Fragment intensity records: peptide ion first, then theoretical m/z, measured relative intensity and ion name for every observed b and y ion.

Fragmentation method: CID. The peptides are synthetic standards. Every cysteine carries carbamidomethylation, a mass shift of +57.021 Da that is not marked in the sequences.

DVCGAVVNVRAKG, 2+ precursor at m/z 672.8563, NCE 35
-----
204.134 Th, 1 "y(2)"
215.103 Th, 4 "b(2)"
275.171 Th, 3 "y(3)"
372.230 Th, 3 "y(7)++"
375.133 Th, 8 "b(3)"
421.764 Th, 5 "y(8)++"
431.272 Th, 20 "y(4)"
432.155 Th, 12 "b(4)"
485.793 Th, 12 "y(10)++"
503.192 Th, 29 "b(5)"
530.341 Th, 14 "y(5)"
535.774 Th, 3 "b(10)++"
565.809 Th, 100 "y(11)++"
571.293 Th, 5 "b(11)++"
602.260 Th, 24 "b(6)"
615.343 Th, 46 "y(12)++"
635.340 Th, 14 "b(12)++"
644.384 Th, 62 "y(6)"
701.329 Th, 7 "b(7)"
743.452 Th, 86 "y(7)"
815.372 Th, 4 "b(8)"
842.521 Th, 59 "y(8)"
913.558 Th, 16 "y(9)"
914.440 Th, 15 "b(9)"
970.579 Th, 41 "y(10)"
1070.541 Th, 7 "b(10)"
1130.610 Th, 10 "y(11)"
1141.578 Th, 7 "b(11)"
-----

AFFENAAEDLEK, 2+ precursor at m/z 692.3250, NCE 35
-----
219.113 Th, 8 "b(2)"
276.155 Th, 6 "y(2)"
366.181 Th, 12 "b(3)"
389.239 Th, 6 "y(3)"
495.224 Th, 18 "b(4)"
504.266 Th, 35 "y(4)"
583.272 Th, 100 "y(10)++"
609.267 Th, 13 "b(5)"
633.309 Th, 38 "y(5)"
656.806 Th, 8 "y(11)++"
680.304 Th, 30 "b(6)"
704.346 Th, 87 "y(6)"
751.341 Th, 11 "b(7)"
775.383 Th, 32 "y(7)"
880.384 Th, 15 "b(8)"
889.426 Th, 62 "y(8)"
995.411 Th, 7 "b(9)"
1018.469 Th, 44 "y(9)"
1108.495 Th, 9 "b(10)"
1165.537 Th, 57 "y(10)"
1237.537 Th, 20 "b(11)"
-----

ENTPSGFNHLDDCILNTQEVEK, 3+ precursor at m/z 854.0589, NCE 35
-----
276.155 Th, 3 "y(2)"
345.140 Th, 3 "b(3)"
375.224 Th, 5 "y(3)"
442.193 Th, 2 "b(4)"
480.753 Th, 3 "y(8)++"
492.712 Th, 3 "b(9)++"
504.266 Th, 9 "y(4)"
529.225 Th, 2 "b(5)"
537.295 Th, 3 "y(9)++"
549.254 Th, 2 "b(10)++"
586.247 Th, 3 "b(6)"
606.768 Th, 3 "b(11)++"
617.311 Th, 3 "y(10)++"
632.325 Th, 13 "y(5)"
664.281 Th, 4 "b(12)++"
674.824 Th, 3 "y(11)++"
732.338 Th, 7 "y(12)++"
733.315 Th, 29 "b(7)"
744.296 Th, 5 "b(13)++"
788.880 Th, 10 "y(13)++"
800.838 Th, 16 "b(14)++"
847.358 Th, 20 "b(8)"
914.431 Th, 16 "y(15)++"
960.500 Th, 59 "y(8)"
964.926 Th, 5 "b(17)++"
984.417 Th, 3 "b(9)"
987.965 Th, 3 "y(16)++"
1016.476 Th, 4 "y(17)++"
1028.955 Th, 6 "b(18)++"
1059.992 Th, 4 "y(18)++"
1073.584 Th, 8 "y(9)"
1093.476 Th, 7 "b(19)++"
1097.501 Th, 2 "b(10)"
1108.518 Th, 100 "y(19)++"
1143.011 Th, 5 "b(20)++"
1159.042 Th, 25 "y(20)++"
1207.532 Th, 7 "b(21)++"
1212.528 Th, 3 "b(11)"
1216.063 Th, 1 "y(21)++"
1233.614 Th, 5 "y(10)"
1327.555 Th, 2 "b(12)"
1348.641 Th, 4 "y(11)"
1463.668 Th, 2 "y(12)"
-----

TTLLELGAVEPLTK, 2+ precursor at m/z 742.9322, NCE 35
-----
248.160 Th, 3 "y(2)"
316.187 Th, 3 "b(3)"
429.271 Th, 4 "b(4)"
458.297 Th, 92 "y(4)"
558.313 Th, 12 "b(5)"
587.340 Th, 67 "y(5)"
641.884 Th, 8 "y(12)++"
671.397 Th, 34 "b(6)"
686.408 Th, 47 "y(6)"
692.408 Th, 4 "y(13)++"
728.419 Th, 15 "b(7)"
757.445 Th, 34 "y(7)"
799.456 Th, 27 "b(8)"
814.467 Th, 100 "y(8)"
898.524 Th, 54 "b(9)"
927.551 Th, 36 "y(9)"
1027.567 Th, 82 "b(10)"
1056.594 Th, 25 "y(10)"
1169.678 Th, 9 "y(11)"
1237.704 Th, 6 "b(12)"
1282.762 Th, 3 "y(12)"
1338.751 Th, 12 "b(13)"
-----

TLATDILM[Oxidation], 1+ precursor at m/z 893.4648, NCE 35
-----
279.137 Th, 12 "y(2)"
286.176 Th, 3 "b(3)"
392.221 Th, 11 "y(3)"
502.251 Th, 23 "b(5)"
507.248 Th, 12 "y(4)"
608.296 Th, 34 "y(5)"
615.335 Th, 100 "b(6)"
679.333 Th, 46 "y(6)"
728.419 Th, 82 "b(7)"
-----

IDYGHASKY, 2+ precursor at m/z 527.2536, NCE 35
-----
182.081 Th, 11 "y(1)"
229.118 Th, 16 "b(2)"
293.635 Th, 1 "b(5)++"
303.156 Th, 11 "y(5)++"
310.176 Th, 5 "y(2)"
331.666 Th, 4 "y(6)++"
392.182 Th, 2 "b(3)"
397.208 Th, 11 "y(3)"
413.198 Th, 100 "y(7)++"
436.717 Th, 40 "b(8)++"
449.203 Th, 2 "b(4)"
468.245 Th, 15 "y(4)"
470.712 Th, 24 "y(8)++"
586.262 Th, 8 "b(5)"
605.304 Th, 9 "y(5)"
657.299 Th, 13 "b(6)"
662.326 Th, 22 "y(6)"
744.331 Th, 12 "b(7)"
825.389 Th, 34 "y(7)"
872.426 Th, 17 "b(8)"
940.416 Th, 12 "y(8)"
-----

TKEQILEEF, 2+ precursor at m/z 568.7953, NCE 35
-----
166.086 Th, 19 "y(1)"
230.150 Th, 6 "b(2)"
295.129 Th, 13 "y(2)"
359.193 Th, 4 "b(3)"
424.171 Th, 13 "y(3)"
486.256 Th, 100 "b(8)++"
487.251 Th, 11 "b(4)"
518.271 Th, 2 "y(8)++"
537.255 Th, 49 "y(4)"
600.335 Th, 38 "b(5)"
650.340 Th, 11 "y(5)"
713.419 Th, 43 "b(6)"
778.398 Th, 4 "y(6)"
842.462 Th, 38 "b(7)"
907.441 Th, 13 "y(7)"
971.504 Th, 57 "b(8)"
-----

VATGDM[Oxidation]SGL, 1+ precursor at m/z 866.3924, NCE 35
-----
423.191 Th, 11 "y(4)"
444.209 Th, 5 "b(5)"
538.218 Th, 5 "y(5)"
591.244 Th, 13 "b(6)"
595.239 Th, 10 "y(6)"
678.276 Th, 23 "b(7)"
696.287 Th, 100 "y(7)"
735.298 Th, 9 "b(8)"
767.324 Th, 6 "y(8)"
-----